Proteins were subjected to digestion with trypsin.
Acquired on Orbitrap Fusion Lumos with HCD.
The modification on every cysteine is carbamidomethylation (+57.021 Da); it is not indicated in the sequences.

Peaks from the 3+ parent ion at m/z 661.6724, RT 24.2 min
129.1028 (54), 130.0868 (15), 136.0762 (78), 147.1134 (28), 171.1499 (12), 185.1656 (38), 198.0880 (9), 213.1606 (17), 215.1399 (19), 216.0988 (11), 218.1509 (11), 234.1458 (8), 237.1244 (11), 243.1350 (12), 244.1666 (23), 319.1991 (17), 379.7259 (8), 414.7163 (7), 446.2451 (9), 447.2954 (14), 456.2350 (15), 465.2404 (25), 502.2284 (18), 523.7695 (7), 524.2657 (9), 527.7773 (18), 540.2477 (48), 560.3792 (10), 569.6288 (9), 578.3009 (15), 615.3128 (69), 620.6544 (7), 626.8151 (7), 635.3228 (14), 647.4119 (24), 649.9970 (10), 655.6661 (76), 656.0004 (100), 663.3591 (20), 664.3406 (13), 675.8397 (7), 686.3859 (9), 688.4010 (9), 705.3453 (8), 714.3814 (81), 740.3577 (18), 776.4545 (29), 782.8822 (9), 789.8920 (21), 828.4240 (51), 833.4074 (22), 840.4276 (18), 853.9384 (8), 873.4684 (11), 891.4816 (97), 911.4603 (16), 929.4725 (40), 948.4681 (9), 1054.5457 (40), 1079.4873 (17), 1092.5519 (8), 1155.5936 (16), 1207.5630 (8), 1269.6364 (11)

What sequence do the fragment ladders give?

Charge 3+ and m/z 661.6724 put the neutral mass of the precursor at 1981.995 Da.

y ions read from the C-terminal end; the starting point is water plus a proton (19.018):
y1 147.1134: +128.0956 = K
y2 218.1509: +71.0375 = A
y3 319.1991: +101.0482 = T
y4 447.2954: +128.0963 = K
y5 560.3792: +113.0838 = L/I
y6 647.4119: +87.0327 = S
y7 776.4545: +129.0426 = E
y8 891.4816: +115.0271 = D
y9 1054.5457: +163.0641 = Y
y10 1155.5936: +101.0479 = T
y11 1269.6364: +114.0428 = N
MH+ minus the last y ion: 713.37 = a gap (residues unknown)

In the b series, reading runs from the N-terminus and begins at a proton (1.007):
b? 502.2284: +501.2211 = a gap (residues unknown)
b? 615.3128: +113.0844 = L/I
b? 714.3814: +99.0686 = V
b? 828.4240: +114.0426 = N
b? 929.4725: +101.0485 = T
b? 1207.5630: +278.0905 = a gap that may be D + Y, or F + M, or M + M(+15.99) (this step gives no order)

Partial sequence: <501.2211>LVNTYDESLKTAK. Any L could be I.

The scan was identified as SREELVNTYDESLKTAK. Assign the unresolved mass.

SREE weighs 501.218, for the gap of 501.2211.
Its calculated mass is 1981.996 Da, and the precursor gives 1981.995.

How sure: confident
Fragment assignments: 129.1028 -> y1-H2O | 130.0868 -> y1-NH3 | 136.0762 -> imm. Y | 147.1134 -> y1 | 185.1656 -> LV-CO internal | 198.0880 -> NT-H2O internal | 213.1606 -> LV internal | 215.1399 -> EL-CO internal | 216.0988 -> NT internal | 218.1509 -> y2 | 243.1350 -> EL internal | 319.1991 -> y3 | 379.7259 -> y7-H2O^2 | 414.7163 -> b7^2 | 446.2451 -> y8^2 | 447.2954 -> y4 | 456.2350 -> b8-H2O^2 | 465.2404 -> b8^2 | 502.2284 -> b4 | 527.7773 -> y9^2 | 560.3792 -> y5 | 578.3009 -> y10^2 | 615.3128 -> b5 | 626.8151 -> y11-NH3^2 | 635.3228 -> y11^2 | 647.4119 -> y6 | 655.6661 -> p-H2O^3 | 656.0004 -> p-NH3^3 | 686.3859 -> a6 | 714.3814 -> b6 | 776.4545 -> y7 | 828.4240 -> b7 | 873.4684 -> y8-H2O | 891.4816 -> y8 | 911.4603 -> b8-H2O | 929.4725 -> b8 | 1054.5457 -> y9 | 1155.5936 -> y10 | 1207.5630 -> b10 | 1269.6364 -> y11